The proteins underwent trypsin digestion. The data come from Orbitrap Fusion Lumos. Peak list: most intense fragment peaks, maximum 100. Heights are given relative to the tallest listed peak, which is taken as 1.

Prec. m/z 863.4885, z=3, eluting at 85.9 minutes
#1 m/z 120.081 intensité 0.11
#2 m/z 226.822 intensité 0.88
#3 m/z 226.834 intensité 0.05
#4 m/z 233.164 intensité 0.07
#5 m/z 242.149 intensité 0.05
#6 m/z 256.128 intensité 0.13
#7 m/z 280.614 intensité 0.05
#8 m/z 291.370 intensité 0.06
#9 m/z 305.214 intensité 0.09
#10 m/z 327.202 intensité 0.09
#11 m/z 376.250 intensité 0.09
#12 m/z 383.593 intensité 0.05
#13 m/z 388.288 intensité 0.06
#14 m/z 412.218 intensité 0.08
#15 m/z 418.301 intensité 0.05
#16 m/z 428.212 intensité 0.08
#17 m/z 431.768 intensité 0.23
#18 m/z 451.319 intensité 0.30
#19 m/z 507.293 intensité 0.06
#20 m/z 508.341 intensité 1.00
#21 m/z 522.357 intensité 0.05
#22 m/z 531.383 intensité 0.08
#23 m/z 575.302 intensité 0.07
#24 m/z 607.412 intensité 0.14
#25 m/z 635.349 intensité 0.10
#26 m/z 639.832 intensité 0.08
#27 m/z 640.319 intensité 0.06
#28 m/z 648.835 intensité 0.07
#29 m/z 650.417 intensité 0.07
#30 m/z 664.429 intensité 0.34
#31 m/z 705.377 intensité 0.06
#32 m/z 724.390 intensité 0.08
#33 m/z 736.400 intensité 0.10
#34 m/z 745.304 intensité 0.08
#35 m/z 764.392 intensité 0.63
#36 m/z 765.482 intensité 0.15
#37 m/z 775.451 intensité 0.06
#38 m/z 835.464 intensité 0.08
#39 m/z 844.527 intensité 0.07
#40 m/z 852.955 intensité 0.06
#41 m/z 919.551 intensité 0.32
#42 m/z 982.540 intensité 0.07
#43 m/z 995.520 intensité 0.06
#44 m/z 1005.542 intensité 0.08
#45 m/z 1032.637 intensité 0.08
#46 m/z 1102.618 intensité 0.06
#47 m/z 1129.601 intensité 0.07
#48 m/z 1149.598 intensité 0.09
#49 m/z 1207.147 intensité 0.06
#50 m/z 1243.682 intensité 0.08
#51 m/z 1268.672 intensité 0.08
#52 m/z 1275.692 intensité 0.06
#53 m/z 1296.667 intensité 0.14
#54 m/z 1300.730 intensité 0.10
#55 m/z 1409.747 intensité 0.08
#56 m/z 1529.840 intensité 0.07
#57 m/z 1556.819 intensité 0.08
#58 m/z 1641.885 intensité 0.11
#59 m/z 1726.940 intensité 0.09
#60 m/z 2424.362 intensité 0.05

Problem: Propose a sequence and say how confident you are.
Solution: AGLADPNRPIGSFLFLGPTGVGK[TMTpro] - secure, 99%

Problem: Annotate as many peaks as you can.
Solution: 451.319 = y1; 508.341 = y2; 607.412 = y3; 664.429 = y4; 765.482 = y5; 431.768 = y6²⁺; 919.551 = y7; 1032.637 = y8; 242.149 = b3; 428.212 = b5; 1005.542 = b10; 1149.598 = b12; 575.302 = b12²⁺; 1296.667 = b13; 648.835 = b13²⁺; 1409.747 = b14; 705.377 = b14²⁺; 1556.819 = b15; 1726.940 = b17; 844.527 = y6-H2O; 639.832 = b13-H2O²⁺; 640.319 = b13-NH3²⁺; 1268.672 = a13; 256.128 = GPT internal; 412.218 = PTGVG internal; 120.081 = Imm-F; 305.214 = tag ion

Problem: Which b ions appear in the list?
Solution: b3, b5, b10, b12, b13, b14, b15 and b17.

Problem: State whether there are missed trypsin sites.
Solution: No site was missed.

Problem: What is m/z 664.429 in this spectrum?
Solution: m/z 664.429 is identified as y4, representing the last 4 residues (GVGK), charge 1+.

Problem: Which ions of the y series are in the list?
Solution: y1, y2, y3, y4, y5, y6, y7 and y8.